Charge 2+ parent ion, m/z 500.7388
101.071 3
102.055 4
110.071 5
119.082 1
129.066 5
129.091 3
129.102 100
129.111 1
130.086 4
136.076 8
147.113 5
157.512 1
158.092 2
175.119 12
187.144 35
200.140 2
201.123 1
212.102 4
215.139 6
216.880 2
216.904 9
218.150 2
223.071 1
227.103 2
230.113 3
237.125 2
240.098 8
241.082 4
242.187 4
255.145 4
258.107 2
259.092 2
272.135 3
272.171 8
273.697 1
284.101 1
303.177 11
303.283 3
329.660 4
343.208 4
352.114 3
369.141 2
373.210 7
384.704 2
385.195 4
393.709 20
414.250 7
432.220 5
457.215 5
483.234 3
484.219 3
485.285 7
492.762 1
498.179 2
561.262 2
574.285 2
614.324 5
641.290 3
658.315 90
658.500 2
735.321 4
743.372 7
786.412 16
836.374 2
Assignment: EQEEAAAPR (high, 99%)
Chemical formula: C40H65N13O17
Mass error: +0.9 ppm
Intensity explained: 17%
Bond coverage: 7 of 8
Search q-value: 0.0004
From protein: Exocyst complex component 8 (EXOC8, Q8IYI6)
Location: 291-299
Species: Homo sapiens
Stretches of unproven order: E1-Q2
Peak identities: 175.119 (y1); 272.171 (y2); 343.208 (y3); 414.250 (y4); 485.285 (y5); 614.324 (y6); 743.372 (y7); 258.107 (b2); 158.092 (y1-17); 255.145 (y2-17); 240.098 (b2-18); 241.082 (b2-17); 369.141 (b3-18); 498.179 (b4-18); 102.055 (a1); 230.113 (a2); 101.071 (imm. Q)

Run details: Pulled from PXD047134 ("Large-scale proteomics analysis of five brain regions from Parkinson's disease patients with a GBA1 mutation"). The analysed material came from Homo sapiens. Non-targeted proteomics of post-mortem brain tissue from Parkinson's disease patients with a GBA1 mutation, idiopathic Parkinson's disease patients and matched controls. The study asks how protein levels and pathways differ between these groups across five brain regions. Experimental condition: material: brain tissue; clinical group: control. Protein cleavage by trypsin. The fragmentation method was HCD, and the measurements were made on Q Exactive HF.